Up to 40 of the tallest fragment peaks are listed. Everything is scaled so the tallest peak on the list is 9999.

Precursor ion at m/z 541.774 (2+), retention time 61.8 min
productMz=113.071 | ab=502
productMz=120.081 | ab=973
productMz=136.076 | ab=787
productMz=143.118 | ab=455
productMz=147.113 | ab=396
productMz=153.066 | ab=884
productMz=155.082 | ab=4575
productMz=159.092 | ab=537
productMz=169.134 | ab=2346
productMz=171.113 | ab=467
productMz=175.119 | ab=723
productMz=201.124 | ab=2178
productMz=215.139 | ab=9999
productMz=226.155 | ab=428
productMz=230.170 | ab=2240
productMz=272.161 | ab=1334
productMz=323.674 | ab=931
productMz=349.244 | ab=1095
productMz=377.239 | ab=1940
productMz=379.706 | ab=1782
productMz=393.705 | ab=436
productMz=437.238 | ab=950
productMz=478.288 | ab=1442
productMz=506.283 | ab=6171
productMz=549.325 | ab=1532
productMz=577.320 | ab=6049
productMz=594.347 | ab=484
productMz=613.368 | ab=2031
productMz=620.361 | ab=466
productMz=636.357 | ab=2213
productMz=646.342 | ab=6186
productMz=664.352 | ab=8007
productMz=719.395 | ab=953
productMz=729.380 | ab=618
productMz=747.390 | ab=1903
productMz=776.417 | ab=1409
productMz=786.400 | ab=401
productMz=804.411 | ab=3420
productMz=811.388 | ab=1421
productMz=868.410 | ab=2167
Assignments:
- y2, 215.139
- y3, 272.161
- b1, 377.239
- b2, 506.283
- b3, 577.320
- b4, 664.352
- b5, 811.388
- b6, 868.410
- b4-H2O, 646.342
- b5-CH4SO, 747.390
- b6-CH4SO, 804.411
- a1, 349.244
- a2, 478.288
- a3, 549.325
- a4, 636.357
- int. GP, 155.082
- imm(F), 120.081
- intact tag, 230.170
First choice: (+229.16)-FEASM(+15.99)GPV, firm
Bond coverage: 6 of 7 | Precursor neutral mass: 1081.533 Da | Stretches of unproven order: P7-V8

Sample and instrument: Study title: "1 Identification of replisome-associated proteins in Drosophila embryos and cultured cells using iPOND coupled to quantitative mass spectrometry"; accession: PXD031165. The sample is from Drosophila melanogaster. Recorded for this sample: extract: iPOND streptavidin pull-down of EdU-labelled nascent chromatin; multiplexed conditions: EdU pulse and thymidine chase replicates. Digestion of the proteins employed trypsin. Fragmentation: HCD.